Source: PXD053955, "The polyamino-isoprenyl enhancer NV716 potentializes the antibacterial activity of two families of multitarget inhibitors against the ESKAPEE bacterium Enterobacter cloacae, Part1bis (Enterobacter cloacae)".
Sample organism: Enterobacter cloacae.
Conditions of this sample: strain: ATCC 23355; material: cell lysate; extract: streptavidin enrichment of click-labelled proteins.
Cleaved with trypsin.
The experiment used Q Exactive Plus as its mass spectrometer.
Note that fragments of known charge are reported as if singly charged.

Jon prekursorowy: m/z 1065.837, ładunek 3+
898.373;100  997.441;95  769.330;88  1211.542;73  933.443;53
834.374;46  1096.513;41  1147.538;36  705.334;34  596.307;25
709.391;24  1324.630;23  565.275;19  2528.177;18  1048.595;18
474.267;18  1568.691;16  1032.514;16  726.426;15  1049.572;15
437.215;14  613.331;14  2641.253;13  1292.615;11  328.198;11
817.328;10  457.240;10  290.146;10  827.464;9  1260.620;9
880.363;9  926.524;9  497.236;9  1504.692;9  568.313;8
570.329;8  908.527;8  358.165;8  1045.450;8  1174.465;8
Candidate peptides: {"VGK(+43.01)EGVITVEDGTGLEDELDVVEGM(+15.99)QFDR": "85%"}
Mods: carbamylation on K3 and oxidation on M25
Molecular formula: C134H215N35O53S
Peak identities:
ion	m/z
y(2)	290.15
b(3)	328.20
y(3)	437.22
b(4)	457.24
b(5)-NH3	497.24
y(4)	565.28
b(6)-NH3	596.31
b(6)	613.33
y(6)-CH4SO	705.33
b(7)-NH3	709.39
y(6)	769.33
b(8)	827.46
y(7)-CH4SO	834.37
y(7)-H2O	880.36
y(7)	898.37
b(9)-H2O	908.53
b(9)	926.52
y(8)-CH4SO	933.44
y(8)	997.44
y(9)-CH4SO	1032.51
y(9)	1096.51
y(10)-CH4SO	1147.54
y(10)	1211.54
y(11)-CH4SO	1260.62
y(11)	1324.63
y(13)-CH4SO	1504.69
y(13)	1568.69